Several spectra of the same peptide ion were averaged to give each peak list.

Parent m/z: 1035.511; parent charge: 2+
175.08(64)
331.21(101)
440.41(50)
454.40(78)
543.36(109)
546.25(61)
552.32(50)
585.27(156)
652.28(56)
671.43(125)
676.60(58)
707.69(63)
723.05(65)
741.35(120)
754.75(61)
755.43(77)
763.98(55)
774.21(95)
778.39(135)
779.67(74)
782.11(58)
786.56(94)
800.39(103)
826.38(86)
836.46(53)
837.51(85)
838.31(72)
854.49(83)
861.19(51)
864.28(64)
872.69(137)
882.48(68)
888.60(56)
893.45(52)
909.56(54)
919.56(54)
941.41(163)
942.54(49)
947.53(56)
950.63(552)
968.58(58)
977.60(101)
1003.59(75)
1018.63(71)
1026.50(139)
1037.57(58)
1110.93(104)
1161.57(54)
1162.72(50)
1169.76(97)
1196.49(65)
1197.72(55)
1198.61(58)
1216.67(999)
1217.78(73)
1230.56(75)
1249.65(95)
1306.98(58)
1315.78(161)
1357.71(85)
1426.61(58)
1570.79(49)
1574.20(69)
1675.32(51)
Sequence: GIPDDQEVPTAFEKPDVGR - very strong, 99%
Molecular formula: C90H140N24O32
Calculated monoisotopic mass: 2069.0065 Da
Bond coverage: 11 of 18
Protein match: Sodium/glutamate symporter (gltS, P0AER8)
Location: 192-210
Stretches of unproven order: G1-I2, P3-Q6, P9-T10, P15-D16, V17-G18
Peak assignments: 1216.67 y(11), 950.63 y(17)^2, 941.41 y(17)-H2O^2, 1315.78 y(12), 1026.50 prec-H2O^2, 671.43 y(6), 543.36 y(5), 800.39 y(7), 331.21 y(3), 826.38 a(8), 837.51 b(8)-NH3, 854.49 b(8), 755.43 b(7), 1217.78 y(11) M+1, 1018.63 y(9), 723.05 y(13)^2, 175.08 y(1), 1198.61 y(11)-H2O, 947.53 y(8), 836.46 b(8)-H2O

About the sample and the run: Sampled organism(s): Escherichia coli. Fragmentation method: HCD. The fragment scans are low resolution (about ±0.5 m/z).